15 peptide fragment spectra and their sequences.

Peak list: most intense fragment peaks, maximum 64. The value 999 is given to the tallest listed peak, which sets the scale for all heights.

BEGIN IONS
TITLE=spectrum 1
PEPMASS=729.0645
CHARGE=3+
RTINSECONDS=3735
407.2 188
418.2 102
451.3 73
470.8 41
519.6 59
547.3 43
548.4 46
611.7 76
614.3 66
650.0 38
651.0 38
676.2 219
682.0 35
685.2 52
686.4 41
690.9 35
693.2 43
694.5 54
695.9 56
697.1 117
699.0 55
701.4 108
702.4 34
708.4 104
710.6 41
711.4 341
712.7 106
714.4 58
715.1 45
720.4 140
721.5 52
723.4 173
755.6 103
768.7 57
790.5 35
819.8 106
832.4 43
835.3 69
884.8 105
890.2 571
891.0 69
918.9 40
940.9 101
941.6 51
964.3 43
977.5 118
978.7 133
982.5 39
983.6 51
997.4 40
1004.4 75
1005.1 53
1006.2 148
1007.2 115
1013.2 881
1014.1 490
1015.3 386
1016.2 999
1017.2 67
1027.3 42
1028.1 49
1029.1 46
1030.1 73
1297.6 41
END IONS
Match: [+304.2071]-LEEIK[+304.2071]ENAQDTMR
Match probability: 0.99
Elemental formula: C80[13C]14H159N21[15N]4O31S | Error: +0.5 ppm | Backbone bonds with an ion: 9 of 12 | Precursor neutral mass: 2184.172 Da
What each peak is:
  407.2 y(3)+
  418.2 b(1)+ or y(7)++
  547.3 b(2)+
  676.2 b(6)++ or b(3)+
  699.0 y(9)++
  723.4 precursor-H2O+++
  755.6 y(10)++
  819.8 y(11)++
  835.3 y(7)+
  884.8 y(12)++
  890.2 b(10)++
  940.9 b(11)++
  964.3 y(8)+
  1006.2 b(12)++

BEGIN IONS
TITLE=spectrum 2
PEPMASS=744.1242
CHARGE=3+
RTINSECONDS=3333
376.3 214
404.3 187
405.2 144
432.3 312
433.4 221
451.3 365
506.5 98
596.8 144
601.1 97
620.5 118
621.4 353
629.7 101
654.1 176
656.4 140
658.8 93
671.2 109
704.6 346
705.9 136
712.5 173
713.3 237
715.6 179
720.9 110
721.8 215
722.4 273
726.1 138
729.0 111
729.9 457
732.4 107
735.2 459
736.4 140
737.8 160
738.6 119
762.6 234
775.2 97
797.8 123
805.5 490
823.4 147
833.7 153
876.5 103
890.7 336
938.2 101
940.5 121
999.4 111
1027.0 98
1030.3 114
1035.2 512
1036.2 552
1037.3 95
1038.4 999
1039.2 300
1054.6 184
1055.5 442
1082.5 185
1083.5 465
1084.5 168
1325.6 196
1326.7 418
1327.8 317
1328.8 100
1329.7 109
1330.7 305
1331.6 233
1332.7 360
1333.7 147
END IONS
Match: [+304.2071]-K[+304.2071]ITLQNTSDGIK[+304.2071]
Match probability: 0.99
Elemental formula: C80[13C]21H175N19[15N]6O29 | Error: -0.3 ppm | Backbone bonds with an ion: 5 of 11 | Precursor neutral mass: 2229.351 Da
What each peak is:
  451.3 y(1)+
  596.8 b(5)++
  621.4 y(3)+
  654.1 b(6)++
  704.6 b(7)++
  805.5 b(9)++
  823.4 y(5)+
  890.7 b(11)++
  1038.4 y(7)+
  1039.2 y(7)+ iso1

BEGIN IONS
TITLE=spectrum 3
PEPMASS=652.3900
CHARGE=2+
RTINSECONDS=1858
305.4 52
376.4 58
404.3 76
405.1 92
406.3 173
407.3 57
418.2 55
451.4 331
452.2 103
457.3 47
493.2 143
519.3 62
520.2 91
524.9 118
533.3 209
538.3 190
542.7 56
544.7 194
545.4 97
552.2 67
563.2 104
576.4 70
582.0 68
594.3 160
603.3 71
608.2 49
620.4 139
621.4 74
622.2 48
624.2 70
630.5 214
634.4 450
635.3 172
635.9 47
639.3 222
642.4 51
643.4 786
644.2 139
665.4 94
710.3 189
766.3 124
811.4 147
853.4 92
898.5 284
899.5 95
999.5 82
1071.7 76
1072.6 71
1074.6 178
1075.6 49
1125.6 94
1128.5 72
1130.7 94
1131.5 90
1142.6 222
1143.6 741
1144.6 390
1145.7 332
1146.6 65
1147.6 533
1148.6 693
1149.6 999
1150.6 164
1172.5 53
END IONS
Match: [+304.2071]-TSTATSK[+304.2071]
Match probability: 0.99
Elemental formula: C43[13C]14H100N10[15N]4O19 | Error: +1.1 ppm | Backbone bonds with an ion: 6 of 6 | Precursor neutral mass: 1302.765 Da
What each peak is:
  406.3 b(1)+ or y(5)++
  451.4 y(1)+
  452.2 y(1)+ iso1
  493.2 b(2)+
  520.2 y(2)-H2O+
  538.3 y(2)+
  576.4 b(3)-H2O+
  594.3 b(3)+
  639.3 y(3)+
  643.4 precursor-H2O++
  665.4 b(4)+
  710.3 y(4)+
  766.3 b(5)+
  811.4 y(5)+
  853.4 b(6)+
  898.5 y(6)+
  899.5 y(6)+ iso1

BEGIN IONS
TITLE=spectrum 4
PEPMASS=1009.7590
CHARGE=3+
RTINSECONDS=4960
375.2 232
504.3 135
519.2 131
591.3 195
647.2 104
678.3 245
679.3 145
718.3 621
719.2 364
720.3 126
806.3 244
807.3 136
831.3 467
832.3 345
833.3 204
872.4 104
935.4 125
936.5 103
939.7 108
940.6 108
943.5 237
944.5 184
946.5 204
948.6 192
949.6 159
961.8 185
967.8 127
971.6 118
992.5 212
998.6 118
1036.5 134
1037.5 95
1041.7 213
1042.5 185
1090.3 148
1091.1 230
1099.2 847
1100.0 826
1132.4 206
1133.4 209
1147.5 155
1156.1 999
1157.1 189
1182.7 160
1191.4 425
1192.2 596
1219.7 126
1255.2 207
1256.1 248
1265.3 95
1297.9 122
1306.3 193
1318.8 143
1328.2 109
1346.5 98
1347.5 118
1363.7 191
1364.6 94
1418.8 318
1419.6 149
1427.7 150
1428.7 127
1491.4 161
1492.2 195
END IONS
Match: [+42.0106]-MEDTQAIDWDVEEEEETEQSSESLR
Match probability: 0.99
Elemental formula: C123H187N31O56S | Error: +3.1 ppm | Backbone bonds with an ion: 15 of 24 | Precursor neutral mass: 3026.255 Da
What each peak is:
  375.2 y(3)+
  504.3 y(4)+
  519.2 b(4)+
  591.3 y(5)+
  647.2 b(5)+
  678.3 y(6)+
  718.3 b(6)+
  719.2 b(6)+ iso1
  806.3 y(7)+
  807.3 y(7)+ iso1
  831.3 b(7)+
  935.4 y(8)+
  948.6 y(16)++
  1036.5 y(9)+
  1037.5 y(9)+ iso1
  1041.7 y(17)++
  1099.2 y(18)++
  1132.4 b(9)+
  1147.5 y(10)-H2O+
  1191.4 y(20)++
  1255.2 y(21)++
  1346.5 b(11)+
  1427.7 y(24)++

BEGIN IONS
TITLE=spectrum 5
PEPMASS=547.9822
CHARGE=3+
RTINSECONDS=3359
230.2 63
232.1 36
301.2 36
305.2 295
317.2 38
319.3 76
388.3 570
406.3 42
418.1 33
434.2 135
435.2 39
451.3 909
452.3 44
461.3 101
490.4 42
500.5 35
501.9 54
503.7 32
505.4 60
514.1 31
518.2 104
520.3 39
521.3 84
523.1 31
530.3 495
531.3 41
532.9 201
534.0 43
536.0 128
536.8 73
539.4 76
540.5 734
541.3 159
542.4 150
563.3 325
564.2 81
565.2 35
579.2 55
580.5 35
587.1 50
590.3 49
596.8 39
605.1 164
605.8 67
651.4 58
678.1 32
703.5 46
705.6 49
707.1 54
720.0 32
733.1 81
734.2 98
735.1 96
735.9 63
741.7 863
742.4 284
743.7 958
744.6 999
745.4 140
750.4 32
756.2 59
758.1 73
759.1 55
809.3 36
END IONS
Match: [+304.2071]-EEPC[+45.9877]LLK[+304.2071]R
Match probability: 0.90
Elemental formula: C59[13C]14H126N14[15N]4O19S2 | Error: +0.5 ppm | Backbone bonds with an ion: 5 of 7 | Precursor neutral mass: 1640.925 Da
What each peak is:
  406.3 a(1)+
  434.2 b(1)+
  435.2 b(1)+ iso1
  518.2 b(6)++
  540.5 y(6)++
  563.3 b(2)+
  564.2 b(2)+ iso1
  605.1 y(7)++
  734.2 b(7)++
  809.3 b(4)+

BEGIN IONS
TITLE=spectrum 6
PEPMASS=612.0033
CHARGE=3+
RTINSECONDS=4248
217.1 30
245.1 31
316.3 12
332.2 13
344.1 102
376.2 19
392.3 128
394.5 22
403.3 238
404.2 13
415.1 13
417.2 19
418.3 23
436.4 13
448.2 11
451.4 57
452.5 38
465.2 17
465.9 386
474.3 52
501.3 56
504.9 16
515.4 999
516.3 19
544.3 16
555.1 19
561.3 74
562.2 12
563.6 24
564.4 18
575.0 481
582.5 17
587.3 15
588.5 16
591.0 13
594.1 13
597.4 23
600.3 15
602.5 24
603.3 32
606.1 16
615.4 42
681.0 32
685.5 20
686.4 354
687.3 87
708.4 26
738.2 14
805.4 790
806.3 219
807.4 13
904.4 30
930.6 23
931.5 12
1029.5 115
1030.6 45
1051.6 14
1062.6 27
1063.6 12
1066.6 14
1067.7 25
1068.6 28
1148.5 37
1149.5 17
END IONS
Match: [+304.2071]-APAAAPFVPFSGGGQR
Match probability: 0.99
Elemental formula: C78[13C]7H129N21[15N]2O22 | Error: +1.2 ppm | Backbone bonds with an ion: 8 of 15 | Precursor neutral mass: 1832.988 Da
What each peak is:
  344.1 b(5)++ or b(8)+++
  392.3 b(6)++
  403.3 y(8)++
  465.9 b(7)++
  474.3 y(5)+
  515.4 b(8)++
  561.3 y(6)+
  562.2 y(6)+ iso1
  575.0 y(11)++
  597.4 b(4)-H2O+
  615.4 b(4)+
  681.0 b(11)++
  686.4 b(5)+
  687.3 b(5)+ iso1
  708.4 y(7)+
  805.4 y(8)+
  806.3 y(8)+ iso1
  904.4 y(9)+
  930.6 b(7)+
  931.5 b(7)+ iso1
  1029.5 b(8)+
  1030.6 b(8)+ iso1
  1148.5 y(11)+
  1149.5 y(11)+ iso1

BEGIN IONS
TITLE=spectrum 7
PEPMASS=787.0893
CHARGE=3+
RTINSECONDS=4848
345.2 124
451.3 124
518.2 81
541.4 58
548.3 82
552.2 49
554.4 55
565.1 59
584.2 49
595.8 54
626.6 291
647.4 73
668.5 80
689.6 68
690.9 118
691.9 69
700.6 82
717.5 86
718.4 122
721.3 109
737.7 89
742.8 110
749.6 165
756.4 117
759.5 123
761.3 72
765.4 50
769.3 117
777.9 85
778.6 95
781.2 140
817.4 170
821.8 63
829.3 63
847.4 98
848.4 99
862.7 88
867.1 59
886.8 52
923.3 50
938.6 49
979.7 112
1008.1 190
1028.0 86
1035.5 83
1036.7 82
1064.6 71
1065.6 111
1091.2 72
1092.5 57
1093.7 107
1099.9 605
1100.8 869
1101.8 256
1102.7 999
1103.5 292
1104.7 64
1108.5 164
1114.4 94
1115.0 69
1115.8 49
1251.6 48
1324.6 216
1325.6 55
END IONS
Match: [+304.2071]-GLLEMMETDEK[+304.2071]EGLR
Match probability: 0.99
Elemental formula: C88[13C]14H173N21[15N]4O33S2 | Error: +1.7 ppm | Backbone bonds with an ion: 6 of 14 | Precursor neutral mass: 2358.246 Da
What each peak is:
  345.2 y(3)+
  548.3 y(11)+++
  626.6 y(8)++
  690.9 y(9)++
  717.5 b(4)+
  718.4 b(10)-H2O++
  756.4 y(10)++
  781.2 precursor-H2O+++
  821.8 y(11)++
  848.4 b(5)+
  979.7 b(6)+
  1008.1 b(12)++
  1028.0 b(13)-NH3++ or b(13)-H2O++
  1035.5 y(6)+
  1108.5 b(7)+
  1251.6 y(8)+
  1324.6 b(9)+
  1325.6 b(9)+ iso1

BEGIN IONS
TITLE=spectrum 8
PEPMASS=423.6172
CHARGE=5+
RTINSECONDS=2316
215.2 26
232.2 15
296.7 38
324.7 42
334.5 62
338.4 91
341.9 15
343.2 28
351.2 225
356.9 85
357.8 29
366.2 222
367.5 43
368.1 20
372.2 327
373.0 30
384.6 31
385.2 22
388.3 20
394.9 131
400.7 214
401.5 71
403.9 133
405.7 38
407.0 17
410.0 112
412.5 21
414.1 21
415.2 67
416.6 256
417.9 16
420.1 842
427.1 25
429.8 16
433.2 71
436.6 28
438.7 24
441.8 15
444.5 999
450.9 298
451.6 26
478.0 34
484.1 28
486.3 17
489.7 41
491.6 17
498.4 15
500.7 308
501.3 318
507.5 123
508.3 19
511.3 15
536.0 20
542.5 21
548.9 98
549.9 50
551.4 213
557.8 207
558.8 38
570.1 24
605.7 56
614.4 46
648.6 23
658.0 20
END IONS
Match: [+304.2071]-GC[+45.9877]HDHLTLSVSRPEGR
Match probability: 0.99
Elemental formula: C81[13C]7H145N27[15N]2O27S2 | Error: +0.7 ppm | Backbone bonds with an ion: 6 of 15 | Precursor neutral mass: 2113.050 Da
What each peak is:
  351.2 y(6)++
  400.7 y(7)++
  410.0 b(8)+++
  420.1 precursor-H2O^5
  444.5 y(8)++
  450.9 b(5)++
  500.7 y(9)++
  507.5 b(6)++
  551.4 y(10)++
  557.8 b(7)++

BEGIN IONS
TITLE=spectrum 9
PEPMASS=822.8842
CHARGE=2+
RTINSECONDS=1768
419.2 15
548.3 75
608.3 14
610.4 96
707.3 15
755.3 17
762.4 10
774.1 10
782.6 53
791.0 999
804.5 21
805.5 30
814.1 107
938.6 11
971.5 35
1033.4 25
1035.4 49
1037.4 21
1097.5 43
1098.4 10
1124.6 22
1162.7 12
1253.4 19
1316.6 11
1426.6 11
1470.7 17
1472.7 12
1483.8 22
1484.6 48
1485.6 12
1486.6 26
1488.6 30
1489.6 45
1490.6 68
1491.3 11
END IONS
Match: [+304.2071]-NEPQM[+15.9949]DSNYAR
Match probability: 0.90
Elemental formula: C61[13C]7H106N18[15N]2O25S | Error: +0.3 ppm | Backbone bonds with an ion: 3 of 10 | Precursor neutral mass: 1643.754 Da
What each peak is:
  548.3 b(2)+
  610.4 y(5)+
  707.3 y(6)-H2O+
  814.1 precursor-H2O++
  1035.4 b(6)+
  1097.5 y(9)+
  1098.4 y(9)+ iso1
  1470.7 b(10)+

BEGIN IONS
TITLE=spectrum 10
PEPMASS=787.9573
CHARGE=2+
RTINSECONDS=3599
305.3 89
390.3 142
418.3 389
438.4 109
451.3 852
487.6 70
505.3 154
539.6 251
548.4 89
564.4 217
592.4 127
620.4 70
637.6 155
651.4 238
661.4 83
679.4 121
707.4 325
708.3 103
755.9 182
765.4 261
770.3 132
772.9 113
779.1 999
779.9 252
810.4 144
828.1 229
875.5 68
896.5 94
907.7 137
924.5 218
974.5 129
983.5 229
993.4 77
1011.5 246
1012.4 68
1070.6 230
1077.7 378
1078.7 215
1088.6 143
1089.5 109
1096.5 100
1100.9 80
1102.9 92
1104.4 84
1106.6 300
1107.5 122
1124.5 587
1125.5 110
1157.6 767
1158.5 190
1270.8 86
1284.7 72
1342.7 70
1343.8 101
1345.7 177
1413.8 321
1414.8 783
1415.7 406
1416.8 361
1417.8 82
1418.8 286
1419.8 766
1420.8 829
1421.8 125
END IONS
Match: [+304.2071]-LSSSMNSIK[+304.2071]
Match probability: 0.99
Elemental formula: C55[13C]14H121N13[15N]4O21S | Error: +0.4 ppm | Backbone bonds with an ion: 8 of 8 | Precursor neutral mass: 1573.900 Da
What each peak is:
  390.3 a(1)+
  418.3 b(1)+
  451.3 y(1)+
  505.3 b(2)+
  564.4 y(2)+ or a(3)+
  592.4 b(3)+
  651.4 y(3)+
  661.4 b(4)-H2O+
  679.4 b(4)+
  765.4 y(4)+
  779.1 precursor-H2O++
  810.4 b(5)+
  896.5 y(5)+
  924.5 b(6)+
  983.5 y(6)+
  993.4 b(7)-H2O+
  1011.5 b(7)+
  1012.4 b(7)+ iso1
  1070.6 y(7)+
  1106.6 b(8)-H2O+
  1124.5 b(8)+
  1125.5 b(8)+ iso1
  1157.6 y(8)+
  1158.5 y(8)+ iso1

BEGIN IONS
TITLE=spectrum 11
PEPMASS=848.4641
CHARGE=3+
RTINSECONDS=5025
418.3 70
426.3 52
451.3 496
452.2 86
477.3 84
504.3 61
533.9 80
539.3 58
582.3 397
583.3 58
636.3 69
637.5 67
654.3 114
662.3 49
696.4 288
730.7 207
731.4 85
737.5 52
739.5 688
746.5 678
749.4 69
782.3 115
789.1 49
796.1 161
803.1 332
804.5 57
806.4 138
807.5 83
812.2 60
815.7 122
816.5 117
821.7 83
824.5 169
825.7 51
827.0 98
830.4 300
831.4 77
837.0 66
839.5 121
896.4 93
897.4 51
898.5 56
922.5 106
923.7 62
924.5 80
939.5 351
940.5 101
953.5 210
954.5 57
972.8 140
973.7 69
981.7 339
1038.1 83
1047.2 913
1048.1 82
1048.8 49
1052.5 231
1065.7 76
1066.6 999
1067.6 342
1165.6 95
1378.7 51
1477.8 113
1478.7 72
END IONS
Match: [+304.2071]-AQTGSGFLPSQLLDQNMK[+304.2071]
Match probability: 0.99
Elemental formula: C99[13C]14H185N25[15N]4O34S | Error: -0.2 ppm | Backbone bonds with an ion: 13 of 17 | Precursor neutral mass: 2542.370 Da
What each peak is:
  451.3 y(1)+
  452.2 y(1)+ iso1
  477.3 b(7)++
  504.3 b(2)+
  582.3 y(2)+
  662.3 b(4)+
  696.4 y(3)+
  737.5 b(12)-H2O++
  739.5 y(10)++
  746.5 b(12)++
  749.4 b(5)+
  796.1 y(11)++
  803.1 b(13)++
  806.4 b(6)+
  807.5 b(6)+ iso1
  824.5 y(4)+
  898.5 y(13)++
  922.5 y(5)-NH3+
  924.5 b(15)++
  939.5 y(5)+
  940.5 y(5)+ iso1
  953.5 b(7)+
  954.5 b(7)+ iso1
  972.8 b(16)-H2O++
  981.7 b(16)++
  1038.1 b(17)-H2O++
  1047.2 b(17)++
  1052.5 y(6)+
  1066.6 b(8)+
  1067.6 b(8)+ iso1
  1165.6 y(7)+
  1378.7 b(11)+
  1477.8 y(10)+
  1478.7 y(10)+ iso1

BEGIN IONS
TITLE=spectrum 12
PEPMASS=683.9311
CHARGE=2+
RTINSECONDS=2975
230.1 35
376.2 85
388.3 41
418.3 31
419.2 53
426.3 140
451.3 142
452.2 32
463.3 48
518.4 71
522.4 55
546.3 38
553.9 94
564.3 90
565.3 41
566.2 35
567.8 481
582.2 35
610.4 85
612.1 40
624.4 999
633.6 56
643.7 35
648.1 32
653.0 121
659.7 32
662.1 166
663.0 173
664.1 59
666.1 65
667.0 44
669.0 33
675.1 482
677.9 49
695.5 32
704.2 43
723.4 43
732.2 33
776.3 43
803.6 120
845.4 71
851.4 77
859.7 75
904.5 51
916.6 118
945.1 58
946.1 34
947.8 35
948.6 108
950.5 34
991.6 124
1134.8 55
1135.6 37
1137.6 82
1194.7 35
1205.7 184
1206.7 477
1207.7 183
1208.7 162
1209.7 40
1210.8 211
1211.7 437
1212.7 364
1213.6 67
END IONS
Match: [+304.2071]-ASTPALAK[+304.2071]
Match probability: 0.98
Elemental formula: C49[13C]14H109N11[15N]4O17 | Error: -0.0 ppm | Backbone bonds with an ion: 5 of 7 | Precursor neutral mass: 1365.848 Da
What each peak is:
  376.2 b(1)+
  451.3 y(1)+
  452.2 y(1)+ iso1
  463.3 b(2)+
  522.4 y(2)+
  546.3 b(3)-H2O+
  564.3 b(3)+
  565.3 b(3)+ iso1
  675.1 precursor-H2O++
  803.6 y(5)+
  845.4 b(6)+
  904.5 y(6)+
  916.6 b(7)+
  991.6 y(7)+

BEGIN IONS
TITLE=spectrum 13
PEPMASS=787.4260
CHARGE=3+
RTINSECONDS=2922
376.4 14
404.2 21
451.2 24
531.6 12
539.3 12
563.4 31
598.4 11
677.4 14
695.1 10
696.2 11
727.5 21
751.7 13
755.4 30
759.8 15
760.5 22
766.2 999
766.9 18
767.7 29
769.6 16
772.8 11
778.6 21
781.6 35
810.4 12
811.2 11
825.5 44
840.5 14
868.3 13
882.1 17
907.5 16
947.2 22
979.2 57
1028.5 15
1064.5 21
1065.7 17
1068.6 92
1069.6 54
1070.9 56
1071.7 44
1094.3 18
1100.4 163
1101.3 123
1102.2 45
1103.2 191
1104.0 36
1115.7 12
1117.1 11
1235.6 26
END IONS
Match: [+304.2071]-VTTATEQAEREEIM[+15.9949]K[+304.2071]
Match probability: 0.90
Elemental formula: C87[13C]14H172N22[15N]4O35S | Error: +0.5 ppm | Backbone bonds with an ion: 6 of 14 | Precursor neutral mass: 2359.256 Da
What each peak is:
  404.2 b(1)+
  451.2 y(1)+
  563.4 y(6)++
  727.5 y(9)++
  760.5 b(5)-H2O+
  778.6 b(5)+
  781.6 precursor-H2O+++
  825.5 b(12)++
  979.2 y(14)++
  1235.6 b(9)+

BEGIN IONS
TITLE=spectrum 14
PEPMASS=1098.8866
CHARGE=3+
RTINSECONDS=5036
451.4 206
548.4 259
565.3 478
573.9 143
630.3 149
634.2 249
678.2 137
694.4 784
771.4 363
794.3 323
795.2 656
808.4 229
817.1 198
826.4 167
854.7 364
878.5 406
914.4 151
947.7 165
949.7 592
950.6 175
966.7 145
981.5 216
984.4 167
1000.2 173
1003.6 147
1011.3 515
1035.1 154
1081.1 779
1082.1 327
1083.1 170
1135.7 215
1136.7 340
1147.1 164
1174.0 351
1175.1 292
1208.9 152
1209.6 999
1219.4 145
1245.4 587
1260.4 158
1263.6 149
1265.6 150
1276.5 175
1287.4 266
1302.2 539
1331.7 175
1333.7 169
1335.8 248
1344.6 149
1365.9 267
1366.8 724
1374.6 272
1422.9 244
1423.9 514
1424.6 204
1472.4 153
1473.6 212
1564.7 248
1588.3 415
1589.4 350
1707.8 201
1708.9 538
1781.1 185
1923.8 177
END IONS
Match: [+304.2071]-HTEVPTGTC[+45.9877]PVDPFEAQWAALENK[+304.2071]
Match probability: 0.90
Elemental formula: C134[13C]14H226N32[15N]4O44S2 | Error: +1.0 ppm | Backbone bonds with an ion: 9 of 23 | Precursor neutral mass: 3293.638 Da
What each peak is:
  451.4 y(1)+
  548.4 y(2)-NH3+
  565.3 y(2)+
  694.4 y(3)+
  771.4 b(4)+
  794.3 b(12)++
  854.7 y(12)++
  878.5 y(5)+
  949.7 y(6)+
  950.6 y(6)+ iso1
  1174.0 b(18)++
  1208.9 b(19)++
  1263.6 y(8)+
  1276.5 b(9)+
  1365.9 b(22)++
  1422.9 b(23)++
  1707.8 y(12)+

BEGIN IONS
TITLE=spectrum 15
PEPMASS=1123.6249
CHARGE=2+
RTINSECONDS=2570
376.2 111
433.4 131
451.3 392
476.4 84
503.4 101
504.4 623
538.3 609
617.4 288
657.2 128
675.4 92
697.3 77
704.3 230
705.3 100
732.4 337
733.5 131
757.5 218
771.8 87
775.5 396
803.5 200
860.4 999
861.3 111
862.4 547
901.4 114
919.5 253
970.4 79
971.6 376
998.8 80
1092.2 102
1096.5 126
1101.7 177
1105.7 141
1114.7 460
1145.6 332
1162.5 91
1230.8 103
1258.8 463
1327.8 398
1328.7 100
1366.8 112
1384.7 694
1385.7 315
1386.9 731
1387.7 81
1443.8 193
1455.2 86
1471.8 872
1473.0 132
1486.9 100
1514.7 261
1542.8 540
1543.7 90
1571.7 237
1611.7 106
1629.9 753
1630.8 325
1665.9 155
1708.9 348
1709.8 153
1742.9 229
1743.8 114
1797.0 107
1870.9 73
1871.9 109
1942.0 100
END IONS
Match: [+304.2071]-AGAISASGPELQGAGHSK[+304.2071]
Match probability: 0.99
Elemental formula: C84[13C]14H162N24[15N]4O31 | Error: +1.8 ppm | Backbone bonds with an ion: 16 of 17 | Precursor neutral mass: 2245.235 Da
What each peak is:
  376.2 b(1)+
  433.4 b(2)+ or y(1)-H2O+
  451.3 y(1)+
  476.4 a(3)+
  504.4 b(3)+
  538.3 y(2)+
  617.4 b(4)+
  675.4 y(3)+
  704.3 b(5)+
  705.3 b(5)+ iso1
  732.4 y(4)+
  733.5 y(4)+ iso1
  757.5 b(6)-H2O+
  771.8 y(13)++
  775.5 b(6)+
  803.5 y(5)+
  860.4 y(6)+
  861.3 y(6)+ iso1
  862.4 b(7)+
  901.4 b(8)-H2O+
  919.5 b(8)+
  970.4 y(7)-H2O+
  998.8 b(9)-H2O+
  1101.7 y(8)+
  1114.7 precursor-H2O++
  1145.6 b(10)+
  1230.8 y(9)+
  1258.8 b(11)+
  1327.8 y(10)+
  1328.7 y(10)+ iso1
  1366.8 y(11)-H2O+
  1384.7 y(11)+
  1385.7 y(11)+ iso1
  1386.9 b(12)+
  1387.7 b(12)+ iso1
  1443.8 b(13)+
  1471.8 y(12)+
  1514.7 b(14)+
  1542.8 y(13)+
  1543.7 y(13)+ iso1
  1571.7 b(15)+
  1629.9 y(14)+
  1630.8 y(14)+ iso1
  1708.9 b(16)+
  1709.8 b(16)+ iso1
  1742.9 y(15)+
  1743.8 y(15)+ iso1
  1870.9 y(17)+

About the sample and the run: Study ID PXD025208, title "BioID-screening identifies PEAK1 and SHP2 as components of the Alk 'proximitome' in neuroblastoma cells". The sample was sourced from Homo sapiens. Sample details: strain: neuroblastoma cell line expressing inducible ALK-BirA*; material: cells; extract: streptavidin pull-down of biotinylated proteins. The enzyme used for digestion was trypsin. Instrument: Orbitrap Fusion Lumos; fragmentation: CID. Low-resolution MS/MS; allow 0.5 m/z on fragment masses.